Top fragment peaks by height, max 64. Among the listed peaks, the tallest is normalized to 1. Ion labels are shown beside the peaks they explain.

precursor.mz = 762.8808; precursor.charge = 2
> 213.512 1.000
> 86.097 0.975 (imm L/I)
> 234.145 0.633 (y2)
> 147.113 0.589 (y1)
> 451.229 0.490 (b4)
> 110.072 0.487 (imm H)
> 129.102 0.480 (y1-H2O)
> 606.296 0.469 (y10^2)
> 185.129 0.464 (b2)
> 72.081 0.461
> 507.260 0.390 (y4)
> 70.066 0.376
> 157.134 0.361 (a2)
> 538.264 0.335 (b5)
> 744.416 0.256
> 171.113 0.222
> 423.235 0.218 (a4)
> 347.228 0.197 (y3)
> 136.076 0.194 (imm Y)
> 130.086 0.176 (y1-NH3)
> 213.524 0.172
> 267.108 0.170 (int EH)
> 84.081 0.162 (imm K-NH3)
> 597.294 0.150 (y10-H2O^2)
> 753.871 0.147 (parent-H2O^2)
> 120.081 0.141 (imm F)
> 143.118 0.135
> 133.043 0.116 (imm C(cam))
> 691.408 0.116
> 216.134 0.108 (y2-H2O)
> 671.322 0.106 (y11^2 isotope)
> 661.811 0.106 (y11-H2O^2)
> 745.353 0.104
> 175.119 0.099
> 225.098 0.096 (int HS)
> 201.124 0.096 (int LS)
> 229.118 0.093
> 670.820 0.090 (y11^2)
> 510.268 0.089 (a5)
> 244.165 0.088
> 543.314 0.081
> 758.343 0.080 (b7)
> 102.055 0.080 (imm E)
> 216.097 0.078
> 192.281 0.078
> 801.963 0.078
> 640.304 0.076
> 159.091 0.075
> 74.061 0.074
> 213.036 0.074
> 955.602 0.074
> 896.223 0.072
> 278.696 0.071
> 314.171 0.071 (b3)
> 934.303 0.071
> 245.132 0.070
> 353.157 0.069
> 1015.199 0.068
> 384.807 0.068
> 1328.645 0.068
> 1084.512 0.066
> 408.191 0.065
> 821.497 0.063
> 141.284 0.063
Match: ALEHSGYFIC[Carbamidomethyl]LSK (0.99)
Mods: carbamidomethylation on C10
Theoretical neutral mass: 1523.7443 Da
Share of listed intensity explained: 64%
Bonds covered: 9 of 12
From protein: Glutamate decarboxylase (CNAG_05260, J9VJW5)
Position in protein: 377-389
Organism: Cryptococcus neoformans
Neutral mass: 1523.747 Da
Order not fixed by the main ion series: A1-L2, G6-Y7, F8-I9

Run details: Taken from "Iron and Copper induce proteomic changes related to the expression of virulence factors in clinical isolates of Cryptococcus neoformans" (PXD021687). Source species: Cryptococcus neoformans VNI. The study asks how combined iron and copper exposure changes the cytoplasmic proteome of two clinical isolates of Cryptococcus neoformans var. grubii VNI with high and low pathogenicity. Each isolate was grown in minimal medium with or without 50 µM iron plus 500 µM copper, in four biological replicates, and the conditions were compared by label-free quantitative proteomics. Proteins were subjected to digestion with trypsin. Instrument: Q Exactive HF.